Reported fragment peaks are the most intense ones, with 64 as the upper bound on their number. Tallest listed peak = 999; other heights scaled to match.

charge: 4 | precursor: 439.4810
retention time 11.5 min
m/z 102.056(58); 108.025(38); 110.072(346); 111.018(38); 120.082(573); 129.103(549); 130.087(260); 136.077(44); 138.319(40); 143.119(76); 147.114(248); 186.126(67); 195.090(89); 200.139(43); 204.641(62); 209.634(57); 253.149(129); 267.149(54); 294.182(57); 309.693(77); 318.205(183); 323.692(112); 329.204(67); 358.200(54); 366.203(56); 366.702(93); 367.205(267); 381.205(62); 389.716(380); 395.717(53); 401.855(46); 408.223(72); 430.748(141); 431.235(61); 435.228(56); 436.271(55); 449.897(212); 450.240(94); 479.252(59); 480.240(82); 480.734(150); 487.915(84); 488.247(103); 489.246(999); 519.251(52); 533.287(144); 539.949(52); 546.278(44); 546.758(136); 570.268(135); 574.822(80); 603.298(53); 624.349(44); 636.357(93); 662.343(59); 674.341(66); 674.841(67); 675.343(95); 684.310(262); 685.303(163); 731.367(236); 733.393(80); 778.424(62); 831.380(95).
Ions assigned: 147.11 [y(1)]; 294.18 [y(2)]; 408.22 [y(3)]; 489.25 [y(8)++]; 546.76 [y(9)++]; 603.30 [y(10)++]; 539.95 [y(14)+++]; 195.09 [b(2)]; 436.27 [b(4)]; 778.42 [b(7)]; 389.72 [b(7)++]; 674.34 [b(12)++]; 449.90 [b(12)+++]; 731.37 [b(13)++]; 487.92 [b(13)+++]; 129.10 [y(1)-H2O]; 130.09 [y(1)-NH3]; 480.24 [y(8)-H2O++]; 480.73 [y(8)-NH3++]; 209.63 [b(4)-H2O++]; 533.29 [b(5)-NH3]; 267.15 [b(5)-NH3++]; 323.69 [b(6)-NH3++]; 381.21 [b(7)-NH3++]; 435.23 [precursor-NH3++++]; 186.13 [GK internal]; 570.27 [PSRND internal]; 684.31 [PSRNDN internal]; 110.07 [immonium H]; 120.08 [immonium F]; 488.25 [b(13)+++ isotope]; 674.84 [b(12)++ isotope]; 675.34 [b(12)++ 2nd isotope]
Top hit: HGKLNLDPSRNDNFK - 0.99
Modifications: none
Calculated mass: 1753.8860 Da
Bonds covered: 9 of 14
Neutral mass: 1753.895 Da
Stretches of unproven order: K3-L4, P8-D12

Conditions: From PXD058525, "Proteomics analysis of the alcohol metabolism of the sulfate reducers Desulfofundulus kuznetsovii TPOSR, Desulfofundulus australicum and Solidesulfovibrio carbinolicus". The sample: material: cells; genotype: wild type; treatment: electron donor: ethanol; dose: 20 mM; medium: sulfate basal medium with cobalt and vitamin B12; time: mid-exponential phase. Cleaved with trypsin. Recorded with HCD fragmentation (instrument: Orbitrap Exploris 480).